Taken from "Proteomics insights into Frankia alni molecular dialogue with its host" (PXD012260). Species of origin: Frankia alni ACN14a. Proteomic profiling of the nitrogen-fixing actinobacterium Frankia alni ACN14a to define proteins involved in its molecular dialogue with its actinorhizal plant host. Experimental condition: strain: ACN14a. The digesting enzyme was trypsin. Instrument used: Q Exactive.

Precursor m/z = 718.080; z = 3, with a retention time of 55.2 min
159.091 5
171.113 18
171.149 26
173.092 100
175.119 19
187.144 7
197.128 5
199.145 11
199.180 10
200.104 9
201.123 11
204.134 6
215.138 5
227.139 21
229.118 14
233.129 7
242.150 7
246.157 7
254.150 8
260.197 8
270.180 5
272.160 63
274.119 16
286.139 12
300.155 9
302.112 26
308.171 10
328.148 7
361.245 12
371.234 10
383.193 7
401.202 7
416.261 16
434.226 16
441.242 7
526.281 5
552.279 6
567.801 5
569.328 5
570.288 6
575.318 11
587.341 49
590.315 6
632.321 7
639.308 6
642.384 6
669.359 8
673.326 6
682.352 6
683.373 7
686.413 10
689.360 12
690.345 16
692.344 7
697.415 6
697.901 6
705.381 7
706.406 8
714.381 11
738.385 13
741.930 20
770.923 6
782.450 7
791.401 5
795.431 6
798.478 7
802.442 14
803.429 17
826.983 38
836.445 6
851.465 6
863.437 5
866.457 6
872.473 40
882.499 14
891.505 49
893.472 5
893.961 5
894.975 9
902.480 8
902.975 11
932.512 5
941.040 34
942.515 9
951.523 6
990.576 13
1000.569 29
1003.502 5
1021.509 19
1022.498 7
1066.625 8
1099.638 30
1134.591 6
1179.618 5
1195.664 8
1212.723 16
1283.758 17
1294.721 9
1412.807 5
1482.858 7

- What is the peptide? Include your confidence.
  TAVVEGLAQAIVKGEVPETLK
How sure: 0.99

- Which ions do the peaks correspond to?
  260.197: y(2), 361.245: y(3), 587.341: y(5), 686.413: y(6), 872.473: y(8), 1000.569: y(9), 1099.638: y(10), 1212.723: y(11), 1283.758: y(12), 642.384: y(12)++, 706.406: y(13)++, 1482.858: y(14), 741.930: y(14)++, 798.478: y(15)++, 826.983: y(16)++, 891.505: y(17)++, 941.040: y(18)++, 990.576: y(19)++, 173.092: b(2), 272.160: b(3), 569.328: y(5)-H2O, 697.901: y(13)-NH3++, 882.499: y(17)-H2O++, 254.150: b(3)-H2O, 851.465: b(9)-H2O, 171.113: internal-AV, 171.149: internal-VV-CO, 187.144: internal-TL-CO, 197.128: internal-VP, 199.145: internal-VV, 200.104: internal-AQ, 201.123: internal-VE-CO, 215.138: internal-TL, 229.118: internal-VE, 242.150: internal-GLA, 270.180: internal-AVV, 286.139: internal-VEG, 300.155: internal-EGL, 328.148: internal-PET, 383.193: internal-GEVP

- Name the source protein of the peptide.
  ATP-dependent protease, Hsp 100, part of multi-chaperone system with DnaK, DnaJ, and GrpE (clpB, Q0RB85), residues 220 to 240.

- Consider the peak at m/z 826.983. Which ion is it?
  The peak at m/z 826.983 comes from y(16)++, that is, the last 16 residues (GLAQAIVKGEVPETLK), charge 2+.

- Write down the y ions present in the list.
  y2, y3, y5, y6, y8, y9, y10, y11, y12, y13, y14, y15, y16, y17, y18 and y19.

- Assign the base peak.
  What appears at m/z 173.092 is b(2), namely the first 2 residues (TA), charge 1+.